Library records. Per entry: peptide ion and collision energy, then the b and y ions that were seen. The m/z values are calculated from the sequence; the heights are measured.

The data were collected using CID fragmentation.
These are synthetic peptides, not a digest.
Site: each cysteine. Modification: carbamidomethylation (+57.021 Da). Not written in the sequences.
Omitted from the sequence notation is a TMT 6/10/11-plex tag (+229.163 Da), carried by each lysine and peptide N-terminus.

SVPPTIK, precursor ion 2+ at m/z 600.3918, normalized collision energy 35
```
picco 883.581 int. 70 "y6"
picco 824.508 int. 40 "b6"
picco 784.513 int. 999 "y5"
picco 711.424 int. 20 "b5"
picco 687.460 int. 110 "y4"
picco 590.407 int. 70 "y3"
picco 513.323 int. 20 "b3"
picco 489.360 int. 50 "y2"
picco 442.294 int. 10 "y6²⁺"
picco 416.271 int. 500 "b2"
picco 392.760 int. 160 "y5²⁺"
picco 376.276 int. 130 "y1"
picco 344.234 int. 30 "y4²⁺"
picco 317.202 int. 270 "b1"
```

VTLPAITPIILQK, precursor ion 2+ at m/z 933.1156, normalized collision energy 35
```
picco 1536.993 int. 130 "y12"
picco 1489.956 int. 30 "b12"
picco 1435.945 int. 70 "y11"
picco 1361.897 int. 30 "b11"
picco 1322.861 int. 999 "y10"
picco 1248.813 int. 40 "b10"
picco 1225.808 int. 50 "y9"
picco 1154.771 int. 90 "y8"
picco 1135.729 int. 30 "b9"
picco 1041.687 int. 280 "y7"
picco 940.639 int. 230 "y6"
picco 843.586 int. 10 "y5"
picco 824.544 int. 210 "b6"
picco 769.000 int. 30 "y12²⁺"
picco 730.502 int. 70 "y4"
picco 711.460 int. 160 "b5"
picco 661.934 int. 10 "y10²⁺"
picco 640.423 int. 20 "b4"
picco 617.418 int. 120 "y3"
picco 543.370 int. 450 "b3"
picco 504.334 int. 70 "y2"
picco 470.823 int. 40 "y6²⁺"
picco 430.286 int. 280 "b2"
picco 376.276 int. 90 "y1"
picco 329.239 int. 130 "b1"
```

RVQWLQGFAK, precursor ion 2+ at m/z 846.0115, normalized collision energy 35
```
picco 1315.747 int. 627 "b9"
picco 1305.752 int. 450 "y9"
picco 1244.710 int. 294 "b8"
picco 1206.683 int. 176 "y8"
picco 1097.642 int. 118 "b7"
picco 1078.625 int. 353 "y7"
picco 1040.620 int. 411 "b6"
picco 912.562 int. 392 "b5"
picco 892.545 int. 294 "y6"
picco 799.478 int. 431 "b4"
picco 779.461 int. 470 "y5"
picco 658.377 int. 157 "b9²⁺"
picco 653.379 int. 39 "y9²⁺"
picco 651.403 int. 881 "y4"
picco 622.859 int. 98 "b8²⁺"
picco 613.398 int. 235 "b3"
picco 594.381 int. 333 "y3"
picco 549.325 int. 59 "b7²⁺"
picco 539.816 int. 20 "y7²⁺"
picco 520.814 int. 59 "b6²⁺"
picco 485.340 int. 137 "b2"
picco 456.784 int. 20 "b5²⁺"
picco 447.313 int. 372 "y2"
picco 386.271 int. 313 "b1"
picco 376.276 int. 999 "y1"
```

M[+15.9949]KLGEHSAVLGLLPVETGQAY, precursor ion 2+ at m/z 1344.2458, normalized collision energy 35
```
picco 1840.944 int. 22 "y18"
picco 1824.082 int. 999 "b13"
picco 1710.998 int. 348 "b12"
picco 1654.880 int. 65 "y16"
picco 1597.914 int. 65 "b11"
picco 1540.892 int. 304 "b10"
picco 1517.821 int. 22 "y15"
picco 1430.789 int. 22 "y14"
picco 1427.808 int. 195 "b9"
picco 1359.752 int. 43 "y13"
picco 1328.740 int. 65 "b8"
picco 1260.683 int. 152 "y12"
picco 1257.703 int. 130 "b7"
picco 1253.709 int. 413 "b20²⁺"
picco 1218.190 int. 261 "b19²⁺"
picco 1170.671 int. 130 "b6"
picco 1156.147 int. 43 "y20²⁺"
picco 1154.161 int. 87 "b18²⁺"
picco 1147.599 int. 130 "y11"
picco 1125.650 int. 65 "b17²⁺"
picco 1090.578 int. 43 "y10"
picco 1075.126 int. 152 "b16²⁺"
picco 1033.612 int. 87 "b5"
picco 1010.605 int. 87 "b15²⁺"
picco 977.494 int. 217 "y9"
picco 961.071 int. 22 "b14²⁺"
picco 912.544 int. 261 "b13²⁺"
picco 892.465 int. 22 "y17²⁺"
picco 864.410 int. 630 "y8"
picco 856.003 int. 195 "b12²⁺"
picco 847.548 int. 87 "b3"
picco 799.460 int. 65 "b11²⁺"
picco 770.950 int. 22 "b10²⁺"
picco 767.357 int. 43 "y7"
picco 734.464 int. 22 "b2"
picco 668.289 int. 43 "y6"
picco 539.246 int. 22 "y5"
```

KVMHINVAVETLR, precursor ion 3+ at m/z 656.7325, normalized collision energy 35
```
picco 1282.694 int. 33 "y11"
picco 1151.653 int. 180 "y10"
picco 1014.594 int. 311 "y9"
picco 954.596 int. 98 "b4"
picco 901.510 int. 770 "y8"
picco 897.539 int. 279 "b12²⁺"
picco 840.997 int. 98 "b11²⁺"
picco 817.537 int. 213 "b3"
picco 790.473 int. 459 "b10²⁺"
picco 787.467 int. 262 "y7"
picco 725.952 int. 311 "b9²⁺"
picco 691.385 int. 33 "y12²⁺"
picco 688.399 int. 442 "y6"
picco 686.497 int. 82 "b2"
picco 676.418 int. 573 "b8²⁺"
picco 641.850 int. 524 "y11²⁺"
picco 640.899 int. 410 "b7²⁺"
picco 617.362 int. 213 "y5"
picco 591.365 int. 999 "b6²⁺"
picco 587.428 int. 98 "b1"
picco 576.330 int. 147 "y10²⁺"
picco 534.344 int. 540 "b5²⁺"
picco 518.293 int. 82 "y4"
picco 507.801 int. 16 "y9²⁺"
picco 477.802 int. 934 "b4²⁺"
picco 451.259 int. 115 "y8²⁺"
picco 409.272 int. 459 "b3²⁺"
picco 394.237 int. 65 "y7²⁺"
picco 389.251 int. 180 "y3"
picco 344.703 int. 49 "y6²⁺"
picco 343.752 int. 229 "b2²⁺"
picco 294.218 int. 98 "b1²⁺"
picco 288.203 int. 16 "y2"
```